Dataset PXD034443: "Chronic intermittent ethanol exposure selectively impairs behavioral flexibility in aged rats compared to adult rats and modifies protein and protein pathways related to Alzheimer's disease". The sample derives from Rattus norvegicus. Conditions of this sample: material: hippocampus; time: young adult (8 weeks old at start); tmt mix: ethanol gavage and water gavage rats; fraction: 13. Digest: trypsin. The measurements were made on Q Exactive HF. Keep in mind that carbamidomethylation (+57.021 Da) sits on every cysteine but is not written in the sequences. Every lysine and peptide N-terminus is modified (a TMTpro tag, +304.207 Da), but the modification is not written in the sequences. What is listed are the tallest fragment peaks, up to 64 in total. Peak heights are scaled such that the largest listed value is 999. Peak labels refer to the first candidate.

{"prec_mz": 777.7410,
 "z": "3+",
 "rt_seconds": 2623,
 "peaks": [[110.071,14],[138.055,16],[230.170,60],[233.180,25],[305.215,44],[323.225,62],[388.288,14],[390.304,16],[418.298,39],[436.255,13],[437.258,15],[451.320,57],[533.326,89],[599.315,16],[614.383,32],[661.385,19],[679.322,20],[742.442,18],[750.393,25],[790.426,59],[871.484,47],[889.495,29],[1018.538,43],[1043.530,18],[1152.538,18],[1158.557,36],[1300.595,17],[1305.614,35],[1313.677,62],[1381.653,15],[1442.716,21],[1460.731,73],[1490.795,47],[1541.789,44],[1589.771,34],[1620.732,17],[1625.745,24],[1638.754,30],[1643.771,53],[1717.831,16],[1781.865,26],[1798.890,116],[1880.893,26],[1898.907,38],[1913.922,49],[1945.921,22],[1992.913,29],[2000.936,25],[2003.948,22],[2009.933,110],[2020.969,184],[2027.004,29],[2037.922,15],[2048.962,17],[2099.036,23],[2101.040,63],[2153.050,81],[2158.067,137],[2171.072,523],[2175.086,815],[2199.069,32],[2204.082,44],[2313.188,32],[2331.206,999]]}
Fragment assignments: [(305.22, "tag ion"), (390.30, "a1"), (418.30, "b1"), (451.32, "y1"), (533.33, "b2"), (614.38, "y2"), (661.39, "b3"), (742.44, "y3"), (790.43, "b4"), (871.48, "y4"), (889.50, "b5"), (1018.54, "b6"), (1043.53, "y6"), (1313.68, "y9"), (1442.72, "y10"), (1460.73, "b11"), (1541.79, "y11"), (1589.77, "b12"), (1717.83, "b13"), (1781.87, "y13-NH3"), (1798.89, "y13"), (1880.89, "b14"), (1913.92, "y14"), (2331.21, "precursor")]
Ranking:
1. LDQEVEGGRGDEQYK: 99%
Formula: C87[13C]14H161N23[15N]4O35; Calculated mass: 2330.1999 Da; Precursor mass error: +0.5 ppm; Share of listed intensity explained: 41%; Protein match: Dedicator of cytokinesis 5 (Dock5, A0A8I5ZK89); Species: Rattus norvegicus; Precursor neutral mass: 2330.201 Da